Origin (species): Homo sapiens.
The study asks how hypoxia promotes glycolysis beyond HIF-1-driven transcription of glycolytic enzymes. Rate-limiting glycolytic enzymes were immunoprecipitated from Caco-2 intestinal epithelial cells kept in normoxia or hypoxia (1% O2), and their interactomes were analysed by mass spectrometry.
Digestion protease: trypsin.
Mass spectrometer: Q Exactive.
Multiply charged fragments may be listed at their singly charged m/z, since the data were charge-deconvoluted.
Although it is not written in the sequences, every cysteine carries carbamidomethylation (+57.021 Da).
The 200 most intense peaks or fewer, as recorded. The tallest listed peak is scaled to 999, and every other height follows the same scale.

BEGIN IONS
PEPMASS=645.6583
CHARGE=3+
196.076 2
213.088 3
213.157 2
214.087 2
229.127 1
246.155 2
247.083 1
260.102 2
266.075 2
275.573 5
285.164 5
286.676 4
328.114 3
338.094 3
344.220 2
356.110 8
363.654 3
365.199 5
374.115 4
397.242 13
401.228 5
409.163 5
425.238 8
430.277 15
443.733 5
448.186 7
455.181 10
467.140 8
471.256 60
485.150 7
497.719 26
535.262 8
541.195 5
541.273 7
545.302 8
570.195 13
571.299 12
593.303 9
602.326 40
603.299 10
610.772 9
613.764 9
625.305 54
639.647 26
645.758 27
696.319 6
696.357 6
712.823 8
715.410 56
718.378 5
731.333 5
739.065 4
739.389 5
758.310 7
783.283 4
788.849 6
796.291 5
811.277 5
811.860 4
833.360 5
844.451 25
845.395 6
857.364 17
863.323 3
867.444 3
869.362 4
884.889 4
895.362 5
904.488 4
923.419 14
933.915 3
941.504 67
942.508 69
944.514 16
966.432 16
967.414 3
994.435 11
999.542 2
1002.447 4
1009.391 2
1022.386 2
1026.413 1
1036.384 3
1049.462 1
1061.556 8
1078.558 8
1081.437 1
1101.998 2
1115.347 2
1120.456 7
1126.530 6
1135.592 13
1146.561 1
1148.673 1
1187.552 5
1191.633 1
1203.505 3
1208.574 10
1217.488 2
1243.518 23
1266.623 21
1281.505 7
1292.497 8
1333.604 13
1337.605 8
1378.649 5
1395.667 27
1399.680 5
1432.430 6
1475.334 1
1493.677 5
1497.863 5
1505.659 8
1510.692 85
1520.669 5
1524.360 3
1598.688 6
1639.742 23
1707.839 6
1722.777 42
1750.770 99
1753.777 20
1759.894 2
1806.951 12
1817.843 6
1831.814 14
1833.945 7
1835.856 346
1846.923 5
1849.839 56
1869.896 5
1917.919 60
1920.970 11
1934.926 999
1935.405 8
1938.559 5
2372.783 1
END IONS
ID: VDKTLEQQENFEEVAR
Confidence: tentative
Neutral mass: 1933.953 Da
Fragment matches:
229.13,y2-NH3+
246.16,y2+
593.30,b10++
603.30,y5+
625.31,y10++
639.65,prec-H2O+++
731.33,b12++
845.40,b14++
942.51,b8+
1378.65,y11+
1817.84,y15-H2O+
1835.86,y15+